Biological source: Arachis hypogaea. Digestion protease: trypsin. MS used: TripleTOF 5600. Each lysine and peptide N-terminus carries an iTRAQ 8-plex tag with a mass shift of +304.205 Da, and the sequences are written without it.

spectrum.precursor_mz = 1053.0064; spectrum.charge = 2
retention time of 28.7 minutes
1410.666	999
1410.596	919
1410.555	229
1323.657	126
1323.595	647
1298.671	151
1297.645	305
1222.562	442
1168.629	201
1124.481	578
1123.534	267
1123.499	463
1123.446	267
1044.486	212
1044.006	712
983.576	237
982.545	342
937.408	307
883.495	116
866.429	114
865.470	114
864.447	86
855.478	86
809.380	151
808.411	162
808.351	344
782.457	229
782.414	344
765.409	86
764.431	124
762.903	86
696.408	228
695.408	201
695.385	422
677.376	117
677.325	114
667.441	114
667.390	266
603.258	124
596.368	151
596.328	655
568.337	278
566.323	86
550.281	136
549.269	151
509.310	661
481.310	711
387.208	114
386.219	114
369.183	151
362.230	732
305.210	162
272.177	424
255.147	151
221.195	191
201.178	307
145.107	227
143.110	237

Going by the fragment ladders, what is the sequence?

The precursor at m/z 1053.0064 with charge 2+ has a neutral mass of 2103.998 Da.

With water plus a proton (19.018) as the starting point, the y ladder from the C-terminus reads:
y2 272.177: +253.159 = a gap that may be P + R (this step gives no order)
y3 386.219: +114.042 = N
y4 549.269: +163.050 = Y
y5 677.325: +128.056 = Q
y7 937.408: +260.083 = a gap that may be E + M (this step gives no order)
y? 1323.595: +386.187 = a gap of unknown composition
Step from the last y ion to MH+: 781.41 = a gap of unknown composition

Here is the b series, read from the N-terminus and starting from a proton (1.007):
b1 362.230: +361.223 = G with the terminal +304.21
b2 509.310: +147.080 = F
b3 596.328: +87.018 = S
b4 695.408: +99.080 = V
b6 883.495: +188.087 = a gap that may be S + T (this step gives no order)
b7 982.545: +99.050 = V
b? 1168.629: +186.084 = a gap that may be W, or A + D, or E + G, or S + V (this step gives no order)

From b 695.408, y 1323.595 and the neutral mass: 87.01 = S
From b 883.495, y 1323.595 and the neutral mass: 101.08 = T

Together the steps give GFSVSTV(186.084 Da)(260.083 Da)QYN(253.159 Da), with each open stretch written as its mass.

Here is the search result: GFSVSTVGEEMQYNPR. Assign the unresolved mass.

186.084: GE, 186.064 by calculation
260.083: EM, 260.083 by calculation
253.159: PR, 253.154 by calculation
The peptide's calculated mass is 2104.020 Da.

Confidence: 0.99
Labelled peaks: 1410.666 = b11-18 | 362.230 = b1 | 1044.006 = p-18^2 | 481.310 = a2 | 509.310 = b2 | 596.328 = b3 | 1323.595 = y11 | 1123.499 = y9 | 1222.562 = y10 | 272.177 = y2 | 982.545 = b7 | 937.408 = y7 | 1297.645 = b10 | 568.337 = a3 | 1044.486 = p-17^2 | 1168.629 = b9 | 695.408 = b4 | 255.147 = y2-17 | 369.183 = y3-17 | 549.269 = y4 | 603.258 = y10-17^2 | 764.431 = b5-18 | 883.495 = b6 | 386.219 = y3 | 677.325 = y5 | 865.470 = b6-18